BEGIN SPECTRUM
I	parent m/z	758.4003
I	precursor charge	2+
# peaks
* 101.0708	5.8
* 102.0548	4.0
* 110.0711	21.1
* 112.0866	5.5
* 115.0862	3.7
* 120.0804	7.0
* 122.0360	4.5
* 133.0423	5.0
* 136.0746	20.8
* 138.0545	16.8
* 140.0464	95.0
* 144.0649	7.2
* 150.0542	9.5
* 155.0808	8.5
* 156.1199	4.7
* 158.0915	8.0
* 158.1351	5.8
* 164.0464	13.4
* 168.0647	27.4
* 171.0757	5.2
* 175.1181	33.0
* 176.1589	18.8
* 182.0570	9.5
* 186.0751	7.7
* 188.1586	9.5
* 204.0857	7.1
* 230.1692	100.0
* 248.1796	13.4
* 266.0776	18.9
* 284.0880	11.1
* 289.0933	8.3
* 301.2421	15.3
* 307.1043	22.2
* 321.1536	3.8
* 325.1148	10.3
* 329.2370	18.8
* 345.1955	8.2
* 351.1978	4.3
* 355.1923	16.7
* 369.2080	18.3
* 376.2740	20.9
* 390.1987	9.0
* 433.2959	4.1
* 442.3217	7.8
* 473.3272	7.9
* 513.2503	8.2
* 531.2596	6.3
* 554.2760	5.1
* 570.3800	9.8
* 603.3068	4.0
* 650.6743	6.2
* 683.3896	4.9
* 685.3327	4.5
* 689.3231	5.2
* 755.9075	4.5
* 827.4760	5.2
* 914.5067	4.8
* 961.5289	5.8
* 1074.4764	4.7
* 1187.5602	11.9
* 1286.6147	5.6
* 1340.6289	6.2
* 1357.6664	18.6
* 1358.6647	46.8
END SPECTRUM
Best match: [TMT6plex]-VIQQESYTYR - 99%
Theoretical neutral mass: 1514.7932 Da
Matched intensity: 31%
Bond coverage: 6 of 9
Protein match: Eukaryotic translation initiation factor 3 subunit E (v1g163572, A7RWP6)
Peak assignments: 101.0708 imm. Q | 102.0548 imm. E | 112.0866 imm. R-17 | 136.0746 imm. Y | 158.0915 y1-17 | 175.1181 y1 | 230.1692 whole tag | 301.2421 a1 | 321.1536 y2-17 | 329.2370 b1 | 442.3217 b2 | 570.3800 b3 | 689.3231 y5 | 827.4760 b5 | 914.5067 b6 | 1074.4764 y8 | 1187.5602 y9

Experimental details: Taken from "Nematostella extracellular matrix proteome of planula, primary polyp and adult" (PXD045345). The sample material stems from Nematostella vectensis. Sample conditions: material: decellularized mesoglea (extracellular matrix). Digest: trypsin. Spectra from Q Exactive.